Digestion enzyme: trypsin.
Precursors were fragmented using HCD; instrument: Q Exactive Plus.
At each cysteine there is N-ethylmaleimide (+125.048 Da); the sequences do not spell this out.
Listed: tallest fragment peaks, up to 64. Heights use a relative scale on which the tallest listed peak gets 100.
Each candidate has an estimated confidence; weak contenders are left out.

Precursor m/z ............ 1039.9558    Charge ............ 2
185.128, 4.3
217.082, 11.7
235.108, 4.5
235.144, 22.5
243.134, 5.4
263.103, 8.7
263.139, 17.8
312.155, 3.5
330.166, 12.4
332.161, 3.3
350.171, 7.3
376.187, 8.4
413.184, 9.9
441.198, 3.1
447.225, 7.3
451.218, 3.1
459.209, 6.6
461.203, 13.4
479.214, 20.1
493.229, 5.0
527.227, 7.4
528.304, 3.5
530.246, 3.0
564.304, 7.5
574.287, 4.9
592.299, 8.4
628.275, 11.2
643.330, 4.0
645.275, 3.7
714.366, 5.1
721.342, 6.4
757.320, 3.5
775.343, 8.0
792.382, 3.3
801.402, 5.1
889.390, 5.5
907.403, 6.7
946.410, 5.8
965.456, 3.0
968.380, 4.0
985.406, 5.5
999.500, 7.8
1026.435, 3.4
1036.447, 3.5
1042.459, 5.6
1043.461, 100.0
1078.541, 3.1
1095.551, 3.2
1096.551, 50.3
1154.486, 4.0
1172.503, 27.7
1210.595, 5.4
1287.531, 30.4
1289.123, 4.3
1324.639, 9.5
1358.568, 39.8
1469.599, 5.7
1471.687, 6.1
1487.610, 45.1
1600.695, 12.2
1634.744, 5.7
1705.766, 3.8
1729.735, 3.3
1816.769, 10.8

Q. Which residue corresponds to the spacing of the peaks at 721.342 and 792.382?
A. The match is alanine (A): gap 71.040, residue mass 71.037.

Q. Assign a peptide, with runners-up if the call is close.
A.
- YVSEIEADEPGNFTNCR(+10.01): 0.99

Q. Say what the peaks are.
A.
185.13,y1
413.18,y2
527.23,y3
628.28,y4
775.34,y5
889.39,y6
946.41,y7
1043.46,y8
1172.50,y9
1287.53,y10
1358.57,y11
1487.61,y12
1600.70,y13
1729.74,y14
1816.77,y15
263.14,b2
350.17,b3
479.21,b4
592.30,b5
721.34,b6
792.38,b7
907.40,b8
1036.45,b9
1026.44,y8-NH3
1154.49,y9-H2O
1469.60,y12-H2O
332.16,b3-H2O
461.20,b4-H2O
574.29,b5-H2O
235.14,a2
451.22,a4
564.30,a5
217.08,internal SE
243.13,internal EI
312.16,internal SEI-H2O
330.17,internal SEI
459.21,internal SEIE

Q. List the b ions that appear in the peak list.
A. b2, b3, b4, b5, b6, b7, b8 and b9.

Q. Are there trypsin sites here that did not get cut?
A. No missed sites.

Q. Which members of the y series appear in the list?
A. y1, y2, y3, y4, y5, y6, y7, y8, y9, y10, y11, y12, y13, y14 and y15.

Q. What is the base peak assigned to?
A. What appears at m/z 1043.461 is y8, namely the last 8 residues (PGNFTNCR), charge 1+.